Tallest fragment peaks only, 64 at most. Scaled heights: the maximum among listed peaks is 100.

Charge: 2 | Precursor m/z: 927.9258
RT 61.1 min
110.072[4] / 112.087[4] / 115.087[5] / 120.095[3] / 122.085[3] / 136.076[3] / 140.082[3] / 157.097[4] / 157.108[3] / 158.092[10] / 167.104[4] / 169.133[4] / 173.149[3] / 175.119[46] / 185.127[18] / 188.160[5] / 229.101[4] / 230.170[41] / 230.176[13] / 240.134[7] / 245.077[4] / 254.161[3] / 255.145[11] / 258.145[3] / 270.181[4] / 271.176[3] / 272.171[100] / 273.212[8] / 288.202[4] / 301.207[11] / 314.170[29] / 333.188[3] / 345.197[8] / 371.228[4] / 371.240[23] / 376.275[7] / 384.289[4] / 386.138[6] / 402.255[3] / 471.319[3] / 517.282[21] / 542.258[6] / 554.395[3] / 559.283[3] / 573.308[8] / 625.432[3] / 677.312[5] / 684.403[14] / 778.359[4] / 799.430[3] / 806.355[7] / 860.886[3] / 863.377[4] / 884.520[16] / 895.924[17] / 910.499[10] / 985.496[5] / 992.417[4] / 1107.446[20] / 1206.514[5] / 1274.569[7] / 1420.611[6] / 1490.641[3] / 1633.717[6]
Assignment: (tmt)-ATDC(cam)EGEDVVDM(ox)LR
Confidence in the match: near certain
Elemental formula: C71[13C]4H124N19[15N]O30S2
Mass error: +1.7 ppm
Observed mass: 1853.837 Da
Order not fixed by the main ion series: V10-D11
Identified fragments: 112.09 R-17 immonium, 157.11 y1-18, 158.09 y1-17, 175.12 y1, 230.17 tag ion, 271.18 y2-17, 273.21 a1, 288.20 y2, 301.21 b1, 314.17 DVV internal, 371.24 y3-64, 402.26 b2, 517.28 b3, 677.31 b4, 684.40 y6-64, 778.36 a5, 799.43 y7-64, 806.36 b5, 863.38 b6, 895.92 parent-64^2, 985.50 y9-64, 992.42 b7, 1107.45 b8, 1206.51 b9, 1274.57 y11-64, 1420.61 b11, 1490.64 y13-64

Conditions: The sample derives from Homo sapiens. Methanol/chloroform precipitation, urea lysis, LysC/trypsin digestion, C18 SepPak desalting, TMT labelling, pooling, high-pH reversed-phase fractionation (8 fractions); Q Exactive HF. Sample conditions: run type: fraction series; material: cells; fraction: 1. The proteins underwent trypsin digestion. Spectra were acquired by HCD fragmentation; the instrument was Q Exactive HF.